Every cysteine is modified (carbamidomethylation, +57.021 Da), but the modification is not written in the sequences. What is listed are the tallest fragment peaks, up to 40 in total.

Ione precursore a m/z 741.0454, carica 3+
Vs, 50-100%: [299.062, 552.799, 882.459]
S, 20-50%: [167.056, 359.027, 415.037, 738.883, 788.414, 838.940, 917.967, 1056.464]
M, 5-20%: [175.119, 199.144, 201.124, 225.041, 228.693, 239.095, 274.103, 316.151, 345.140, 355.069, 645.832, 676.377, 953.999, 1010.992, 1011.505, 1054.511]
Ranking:
1. LSDAASTVSVADGSAGRPLSGFR	almost certain
Theoretical neutral mass: 2220.1135 Da; Intensity explained: 52%; Protein match: FtsZ-localized protein C (fzlC, A0A0H3C3S1); Protein's organism: Caulobacter vibrioides; Residues whose order the peaks leave open: L1-S2, S9-V10, A11-D12, G13-R17, P18-F22
Assignments:
175.119	y1
201.124	b2
274.103	int(SDA)
316.151	b3
345.140	int(SDAA)
552.799	y11++
645.832	y13++
676.377	y6
738.883	y15++
788.414	y16++
838.940	y17++
882.459	y18++
917.967	y19++

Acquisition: Species sampled: Caulobacter vibrioides. The sample: strain: NA1000 derivative; material: cells; extract: anti-FLAG co-immunoprecipitation after formaldehyde crosslinking. The digesting enzyme was trypsin. Mass spectrometer Q Exactive Plus, fragmentation HCD.